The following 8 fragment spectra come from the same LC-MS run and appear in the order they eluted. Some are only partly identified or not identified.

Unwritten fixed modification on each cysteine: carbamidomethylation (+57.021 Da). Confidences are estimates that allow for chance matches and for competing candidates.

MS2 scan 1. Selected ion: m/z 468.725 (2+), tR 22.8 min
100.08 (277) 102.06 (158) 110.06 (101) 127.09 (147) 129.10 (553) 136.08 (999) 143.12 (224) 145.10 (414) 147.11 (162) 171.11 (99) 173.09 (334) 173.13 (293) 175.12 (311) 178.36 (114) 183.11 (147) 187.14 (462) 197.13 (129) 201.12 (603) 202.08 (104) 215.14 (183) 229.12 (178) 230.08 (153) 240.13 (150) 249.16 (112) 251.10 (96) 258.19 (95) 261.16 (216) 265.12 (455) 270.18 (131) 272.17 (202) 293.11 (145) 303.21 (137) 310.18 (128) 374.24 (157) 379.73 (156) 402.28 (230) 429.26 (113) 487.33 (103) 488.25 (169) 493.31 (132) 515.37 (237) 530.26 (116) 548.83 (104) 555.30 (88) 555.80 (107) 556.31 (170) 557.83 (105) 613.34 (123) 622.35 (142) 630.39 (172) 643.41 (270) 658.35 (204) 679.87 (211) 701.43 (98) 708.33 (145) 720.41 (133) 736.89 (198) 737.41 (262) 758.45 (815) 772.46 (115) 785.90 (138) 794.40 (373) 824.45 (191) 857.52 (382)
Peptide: DLDFGQNK 90%
Mods: none | Theoretical neutral mass: 935.4349 Da | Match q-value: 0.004 | Order not shown by the fragments: D1-L2, D3-Q6
Assigned peaks:
- y1-H2O, 129.10
- y1, 147.11
- a2, 201.12
- b2, 229.12
- y2, 261.16
- y6, 708.33
Another precursor seems to contribute: ATLDNDEEKVGADIVKR, charge 4, m/z 469.00; its peaks: b2 173.09, y1 175.12, y2 303.21, y3 402.28, y4 515.37, y5 630.39, y6 701.43, y7 758.45, y8 857.52

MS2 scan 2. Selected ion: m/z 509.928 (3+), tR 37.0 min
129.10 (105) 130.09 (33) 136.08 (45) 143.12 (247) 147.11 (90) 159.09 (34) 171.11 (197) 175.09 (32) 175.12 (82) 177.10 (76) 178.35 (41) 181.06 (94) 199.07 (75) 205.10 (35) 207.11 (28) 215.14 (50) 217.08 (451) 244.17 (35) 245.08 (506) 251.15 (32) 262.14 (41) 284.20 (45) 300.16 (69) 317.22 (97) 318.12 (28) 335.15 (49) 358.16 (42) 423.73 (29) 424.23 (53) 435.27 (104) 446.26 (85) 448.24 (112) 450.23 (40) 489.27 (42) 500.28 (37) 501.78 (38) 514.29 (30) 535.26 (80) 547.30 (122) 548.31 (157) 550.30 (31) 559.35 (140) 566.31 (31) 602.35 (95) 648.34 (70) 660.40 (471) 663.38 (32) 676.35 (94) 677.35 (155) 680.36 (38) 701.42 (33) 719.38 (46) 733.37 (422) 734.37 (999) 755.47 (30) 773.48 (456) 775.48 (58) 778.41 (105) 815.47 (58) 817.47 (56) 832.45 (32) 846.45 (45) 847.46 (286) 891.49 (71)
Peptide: HLLAMNEAICIDK 90%
Mods: only the fixed ones | Theoretical neutral mass: 1526.7585 Da | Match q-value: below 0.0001 | Order not shown by the fragments: H1-L2, L3-A4, C10-I11
Assigned peaks:
- y1-H2O, 129.10
- y1-NH3, 130.09
- y1, 147.11
- b2, 251.15
- y2, 262.14
- b4, 435.27
- y4, 535.26
- b5-H2O, 548.31
- b5, 566.31
- y5, 648.34
- b6, 680.36
- y6, 719.38
Another precursor seems to contribute: GLIGEVICR, charge 2, m/z 508.78; its peaks: b2 171.11, y1 175.12, b3 284.20, y2 335.15, y3 448.24, y4 547.30, y5 676.35, y6 733.37, y7 846.45

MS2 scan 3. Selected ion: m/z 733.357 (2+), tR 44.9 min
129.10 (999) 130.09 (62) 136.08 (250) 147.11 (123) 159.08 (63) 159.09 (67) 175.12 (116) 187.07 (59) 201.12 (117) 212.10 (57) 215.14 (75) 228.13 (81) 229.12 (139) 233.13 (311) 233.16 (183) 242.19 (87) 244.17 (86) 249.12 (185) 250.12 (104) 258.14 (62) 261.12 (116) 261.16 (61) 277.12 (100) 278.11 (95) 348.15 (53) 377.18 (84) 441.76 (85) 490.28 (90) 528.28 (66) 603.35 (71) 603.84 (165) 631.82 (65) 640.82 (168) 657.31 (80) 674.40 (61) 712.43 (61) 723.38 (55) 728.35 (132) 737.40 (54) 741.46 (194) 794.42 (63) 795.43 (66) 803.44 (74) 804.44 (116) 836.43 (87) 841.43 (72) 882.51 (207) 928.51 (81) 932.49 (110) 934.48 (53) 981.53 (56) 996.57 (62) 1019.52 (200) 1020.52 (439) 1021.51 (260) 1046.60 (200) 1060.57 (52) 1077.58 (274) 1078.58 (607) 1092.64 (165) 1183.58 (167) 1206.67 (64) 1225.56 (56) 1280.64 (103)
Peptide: GEPYSEEAIALMR 90%
Mods: none | Theoretical neutral mass: 1464.6919 Da | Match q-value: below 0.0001 | Order not shown by the fragments: G1-E2, P3-Y4, A10-M12
Assigned peaks:
- imm(Y), 136.08
- a2, 159.08
- y1, 175.12
- b2, 187.07
- y4, 490.28
- y5, 603.35
- y11-NH3 2+, 631.82
- y6, 674.40
- y7, 803.44
- y8, 932.49
- y9, 1019.52

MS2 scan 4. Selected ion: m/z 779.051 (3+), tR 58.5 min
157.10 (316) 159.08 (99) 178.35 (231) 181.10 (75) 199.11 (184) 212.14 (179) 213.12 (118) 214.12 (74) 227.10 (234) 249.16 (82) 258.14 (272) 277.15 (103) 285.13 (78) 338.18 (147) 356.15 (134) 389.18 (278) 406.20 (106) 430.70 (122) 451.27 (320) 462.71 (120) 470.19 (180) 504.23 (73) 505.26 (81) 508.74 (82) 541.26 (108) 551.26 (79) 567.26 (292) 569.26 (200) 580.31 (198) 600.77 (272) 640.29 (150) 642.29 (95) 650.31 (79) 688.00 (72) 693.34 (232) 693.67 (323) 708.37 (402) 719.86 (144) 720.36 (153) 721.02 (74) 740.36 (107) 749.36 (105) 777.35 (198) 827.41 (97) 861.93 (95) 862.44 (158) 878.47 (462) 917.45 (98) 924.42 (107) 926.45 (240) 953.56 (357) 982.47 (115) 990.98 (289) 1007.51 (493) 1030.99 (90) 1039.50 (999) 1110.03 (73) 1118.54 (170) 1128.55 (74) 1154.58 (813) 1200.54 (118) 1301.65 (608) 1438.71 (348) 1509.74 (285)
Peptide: VGTPEENVAHFFEVAQEIRY 99%
Mods: none | Theoretical neutral mass: 2334.1281 Da | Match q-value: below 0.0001 | Order not shown by the fragments: N7-V8, V14-A15, R19-Y20
Assigned peaks:
- b2, 157.10
- int GT, 159.08
- int TP-H2O, 181.10
- int TP, 199.11
- int NV, 214.12
- int PE, 227.10
- b3, 258.14
- int HF, 285.13
- y2, 338.18
- int PEE, 356.15
- y3, 451.27
- int PEEN, 470.19
- b10-H2O 2+, 508.74
- int PEENV, 569.26
- y4, 580.31
- int PEENVA, 640.29
- y17 3+, 693.34
- y17 3+ iso1, 693.67
- y5, 708.37
- y11 2+, 719.86
- y11 2+ iso1, 720.36
- y14 2+, 861.93
- y14 2+ iso1, 862.44
- y7, 878.47
- y15-H2O 2+, 917.45
- y15 2+, 926.45
- y16-NH3 2+, 982.47
- y16 2+, 990.98
- y8, 1007.51
- y17-NH3 2+, 1030.99
- y17 2+, 1039.50
- y19 2+, 1118.54
- y9, 1154.58
- y10, 1301.65
- y11, 1438.71
- y12, 1509.74

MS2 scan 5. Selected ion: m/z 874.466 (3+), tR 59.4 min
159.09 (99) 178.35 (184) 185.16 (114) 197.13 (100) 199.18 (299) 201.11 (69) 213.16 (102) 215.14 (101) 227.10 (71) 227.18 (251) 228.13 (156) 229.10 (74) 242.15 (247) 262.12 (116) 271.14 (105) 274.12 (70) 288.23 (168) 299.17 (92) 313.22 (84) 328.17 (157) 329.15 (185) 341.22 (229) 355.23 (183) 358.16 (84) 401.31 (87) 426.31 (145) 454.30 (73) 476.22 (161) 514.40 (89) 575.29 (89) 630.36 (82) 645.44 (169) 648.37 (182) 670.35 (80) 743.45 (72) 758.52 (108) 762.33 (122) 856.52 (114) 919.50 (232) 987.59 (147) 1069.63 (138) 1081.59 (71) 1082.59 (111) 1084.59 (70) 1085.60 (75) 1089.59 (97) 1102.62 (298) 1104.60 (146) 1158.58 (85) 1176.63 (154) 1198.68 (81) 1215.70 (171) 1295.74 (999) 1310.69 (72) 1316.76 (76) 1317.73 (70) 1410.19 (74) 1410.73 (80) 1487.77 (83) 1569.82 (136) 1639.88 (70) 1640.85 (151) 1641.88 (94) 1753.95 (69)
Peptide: AAVGASGGANIIAGTTEVYLNHFFLK 60%
Assigned peaks:
- b3, 242.15
- b4, 299.17
- y8, 1081.59
- y11, 1410.73
- y14, 1639.88
Another precursor seems to contribute: LVAGLPEGGVLLLENVR, charge 2, m/z 875.02; its peaks: b2 213.16, b4 341.22, b5 454.30, y5 630.36, y7 856.52, y10 1069.63, y11 1198.68, y12 1295.74

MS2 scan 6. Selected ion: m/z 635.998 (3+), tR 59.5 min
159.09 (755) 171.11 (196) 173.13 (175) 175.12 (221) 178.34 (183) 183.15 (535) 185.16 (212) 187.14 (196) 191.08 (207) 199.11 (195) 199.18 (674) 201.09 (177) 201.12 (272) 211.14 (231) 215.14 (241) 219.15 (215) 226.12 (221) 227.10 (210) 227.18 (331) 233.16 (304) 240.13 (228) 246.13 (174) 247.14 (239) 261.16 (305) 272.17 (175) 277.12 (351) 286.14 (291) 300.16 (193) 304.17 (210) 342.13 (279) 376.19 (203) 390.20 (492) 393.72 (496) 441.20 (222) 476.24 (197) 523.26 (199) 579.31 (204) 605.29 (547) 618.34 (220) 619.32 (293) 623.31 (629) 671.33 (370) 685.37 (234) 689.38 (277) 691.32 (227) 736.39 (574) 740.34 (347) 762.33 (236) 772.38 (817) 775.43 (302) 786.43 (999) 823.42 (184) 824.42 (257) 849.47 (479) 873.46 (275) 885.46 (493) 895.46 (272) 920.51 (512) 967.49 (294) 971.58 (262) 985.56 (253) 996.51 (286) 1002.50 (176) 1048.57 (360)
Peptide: ADVAEVCIQALLFEEAK 90%
Mods: only the fixed ones | Theoretical neutral mass: 1904.9554 Da | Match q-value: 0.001 | Order not shown by the fragments: A1-V3, A4-I8, E14-K17
Assigned peaks:
- y2-NH3, 201.12
- b3, 286.14
- y4, 476.24
- y5-H2O, 605.29
- y5, 623.31
- y6, 736.39
- y7, 849.47
- y8, 920.51
- y9, 1048.57

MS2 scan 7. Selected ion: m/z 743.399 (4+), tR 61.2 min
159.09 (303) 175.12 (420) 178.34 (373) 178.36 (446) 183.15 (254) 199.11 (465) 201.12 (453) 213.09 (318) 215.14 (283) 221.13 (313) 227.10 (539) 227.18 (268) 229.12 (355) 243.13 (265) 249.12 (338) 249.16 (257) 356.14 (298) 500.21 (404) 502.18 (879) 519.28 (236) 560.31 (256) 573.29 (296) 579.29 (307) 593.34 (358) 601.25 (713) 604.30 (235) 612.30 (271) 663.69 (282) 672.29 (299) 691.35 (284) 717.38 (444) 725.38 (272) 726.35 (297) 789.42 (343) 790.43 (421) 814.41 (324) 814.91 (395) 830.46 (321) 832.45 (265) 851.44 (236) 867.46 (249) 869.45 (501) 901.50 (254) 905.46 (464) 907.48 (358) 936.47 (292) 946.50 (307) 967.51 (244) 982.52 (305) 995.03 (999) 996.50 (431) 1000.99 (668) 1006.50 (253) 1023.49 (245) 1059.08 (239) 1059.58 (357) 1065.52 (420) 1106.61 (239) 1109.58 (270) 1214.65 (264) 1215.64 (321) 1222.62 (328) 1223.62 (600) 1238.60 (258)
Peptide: KFETLSYLPDLTDVELAKEVDYLLR 90%
Mods: none | Theoretical neutral mass: 2969.5638 Da | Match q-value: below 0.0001 | Order not shown by the fragments: K1-Y7, D10-L11, T12-L16, A17-K18, E19-L24
Assigned peaks:
- y1, 175.12
- y17 3+, 663.69
- y14 2+, 832.45
- b7-H2O, 851.44
- b7, 869.45
- y7, 907.48
- y16 2+, 946.50
- b8, 982.52
- y17 2+, 995.03
- y9, 1106.61

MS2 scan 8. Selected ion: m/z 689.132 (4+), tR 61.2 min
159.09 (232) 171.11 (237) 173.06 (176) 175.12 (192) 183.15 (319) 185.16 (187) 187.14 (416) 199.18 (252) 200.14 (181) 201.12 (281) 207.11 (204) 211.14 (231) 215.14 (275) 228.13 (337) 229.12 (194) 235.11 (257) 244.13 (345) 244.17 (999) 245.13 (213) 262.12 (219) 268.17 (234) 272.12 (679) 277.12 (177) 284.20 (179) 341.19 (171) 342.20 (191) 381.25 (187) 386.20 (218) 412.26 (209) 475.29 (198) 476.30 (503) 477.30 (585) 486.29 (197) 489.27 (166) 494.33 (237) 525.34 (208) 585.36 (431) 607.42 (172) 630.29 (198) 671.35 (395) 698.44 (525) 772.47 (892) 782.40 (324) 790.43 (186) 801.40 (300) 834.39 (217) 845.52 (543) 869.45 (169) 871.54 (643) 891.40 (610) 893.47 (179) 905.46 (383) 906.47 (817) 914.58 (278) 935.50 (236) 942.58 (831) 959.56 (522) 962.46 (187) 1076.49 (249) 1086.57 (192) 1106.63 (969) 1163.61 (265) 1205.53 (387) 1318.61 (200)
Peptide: LRLLFEVAPLGLLIENAGGFSSDGHK 90%
Mods: none | Theoretical neutral mass: 2752.4912 Da | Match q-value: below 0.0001 | Order not shown by the fragments: L1-E6, P9-L10, G11-L13, N16-A17, G19-F20, S21-D23, G24-K26
Assigned peaks:
- int GGF, 262.12
- int VAP, 268.17
- int LGL, 284.20
- y3, 341.19
- int VAPL, 381.25
- int LFEV, 489.27
- int PLGLL, 494.33
- int PLGLLI, 607.42
- y6, 630.29
- b6, 772.47
- y16 2+, 801.40
- y8, 834.39
- b7, 871.54
- y9, 891.40
- y18 2+, 906.47
- a8, 914.58
- b8, 942.58
- y11, 1076.49
- y12, 1205.53
- y13, 1318.61

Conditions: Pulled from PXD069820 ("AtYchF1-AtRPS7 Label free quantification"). Taxonomy: Arabidopsis thaliana. Label-free proteomics of Arabidopsis seedlings overexpressing AtYchF1 or AtRPS7 in their respective knockdown mutant backgrounds. Lines expressing interaction-deficient mutant forms are included to assess the functional significance of the YchF1–RPS7 interaction, with Columbia wild type as a control. Enzyme used for proteolysis: trypsin. The instrument was Orbitrap Fusion Lumos, and the fragmentation method was HCD.